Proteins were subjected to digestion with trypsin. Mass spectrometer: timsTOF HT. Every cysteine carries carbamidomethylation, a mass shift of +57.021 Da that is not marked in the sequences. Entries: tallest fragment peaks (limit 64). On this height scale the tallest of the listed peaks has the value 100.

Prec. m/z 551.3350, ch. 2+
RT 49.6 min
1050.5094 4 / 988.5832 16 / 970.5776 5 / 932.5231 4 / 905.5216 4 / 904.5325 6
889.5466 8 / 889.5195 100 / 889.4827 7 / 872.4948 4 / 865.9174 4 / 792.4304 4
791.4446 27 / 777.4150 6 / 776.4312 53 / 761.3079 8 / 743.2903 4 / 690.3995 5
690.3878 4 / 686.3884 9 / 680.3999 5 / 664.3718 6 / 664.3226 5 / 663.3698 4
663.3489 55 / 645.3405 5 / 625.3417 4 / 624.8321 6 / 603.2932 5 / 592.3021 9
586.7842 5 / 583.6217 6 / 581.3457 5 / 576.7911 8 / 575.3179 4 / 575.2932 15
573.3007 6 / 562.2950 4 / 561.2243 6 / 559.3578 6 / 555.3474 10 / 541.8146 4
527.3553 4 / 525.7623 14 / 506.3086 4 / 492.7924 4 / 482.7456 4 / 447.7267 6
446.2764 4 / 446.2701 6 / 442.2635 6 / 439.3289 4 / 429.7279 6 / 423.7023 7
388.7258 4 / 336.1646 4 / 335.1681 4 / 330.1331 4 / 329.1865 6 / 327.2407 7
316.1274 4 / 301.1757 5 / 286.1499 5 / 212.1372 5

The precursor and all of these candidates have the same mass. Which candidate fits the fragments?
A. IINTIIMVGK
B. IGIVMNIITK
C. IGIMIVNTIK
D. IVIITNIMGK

Option: D; peptide: IVIITNIMGK.

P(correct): 0.99
Explained peaks:
- 335.1681: y3
- 388.7258: y7++
- 439.3289: b4
- 442.2635: internal IITN
- 562.2950: y5
- 645.3405: y6-H2O
- 663.3489: y6
- 776.4312: y7
- 872.4948: y8-NH3
- 889.5195: y8
- 970.5776: y9-H2O
- 988.5832: y9
Looks chimeric with: VPLTMLISAR, 2+, precursor 550.83. Ions: y4 446.2701, y5 559.3578, y6 690.3995, y7 791.4446, y8 904.5325